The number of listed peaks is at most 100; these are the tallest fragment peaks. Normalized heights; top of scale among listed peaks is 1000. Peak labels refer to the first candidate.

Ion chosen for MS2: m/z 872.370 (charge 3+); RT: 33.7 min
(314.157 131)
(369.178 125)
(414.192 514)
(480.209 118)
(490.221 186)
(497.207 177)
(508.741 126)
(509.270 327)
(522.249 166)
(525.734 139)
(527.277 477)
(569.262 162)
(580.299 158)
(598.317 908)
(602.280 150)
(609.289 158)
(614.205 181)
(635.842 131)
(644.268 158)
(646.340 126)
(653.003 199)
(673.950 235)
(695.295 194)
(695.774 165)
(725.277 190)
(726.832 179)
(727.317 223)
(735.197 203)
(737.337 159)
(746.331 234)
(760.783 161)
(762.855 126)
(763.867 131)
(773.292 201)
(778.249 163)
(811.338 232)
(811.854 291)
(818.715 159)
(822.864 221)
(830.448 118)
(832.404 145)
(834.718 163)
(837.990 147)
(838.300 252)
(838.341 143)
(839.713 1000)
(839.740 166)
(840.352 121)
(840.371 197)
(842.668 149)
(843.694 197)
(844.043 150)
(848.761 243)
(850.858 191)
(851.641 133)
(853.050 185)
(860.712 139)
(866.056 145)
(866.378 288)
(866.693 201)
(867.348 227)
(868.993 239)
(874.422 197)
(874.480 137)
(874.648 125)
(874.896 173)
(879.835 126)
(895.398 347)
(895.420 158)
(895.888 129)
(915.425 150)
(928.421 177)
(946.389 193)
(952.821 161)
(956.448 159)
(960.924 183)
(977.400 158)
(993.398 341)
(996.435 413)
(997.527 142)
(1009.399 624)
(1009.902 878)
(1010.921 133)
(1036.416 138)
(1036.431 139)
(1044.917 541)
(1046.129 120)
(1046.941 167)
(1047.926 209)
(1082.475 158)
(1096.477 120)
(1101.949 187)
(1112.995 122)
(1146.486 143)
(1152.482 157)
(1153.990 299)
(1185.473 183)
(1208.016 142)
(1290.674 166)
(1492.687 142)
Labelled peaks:
490.22,y4
993.40,y9
497.21,y9^2+
725.28,y12^2+
760.78,y13^2+
1009.40,y18^2+
1044.92,y19^2+
414.19,b4
527.28,b5
598.32,b6
811.85,b15^2+
1185.47,b22^2+
895.42,y9-H3PO4
977.40,y18-CH4SO^2+
1036.42,y19-NH3^2+
509.27,b5-H2O
580.30,b6-H2O
762.86,b15-H3PO4^2+
839.71,precursor-H3PO4^3+
866.38,precursor-H2O^3+
866.69,precursor-NH3^3+
1009.90,y18^2+ 13C
Match: SPQTLAPVGEDAM(ox)KT(ph)PS(ph)PAAEDAR (prob. 0.90)
Elemental formula: C102H169N29O45P2S
Backbone bonds with an ion: 8 of 23
Measured neutral mass: 2614.088 Da

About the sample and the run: Material from Homo sapiens was analysed. The sample was digested using trypsin. Instrument | autoflex.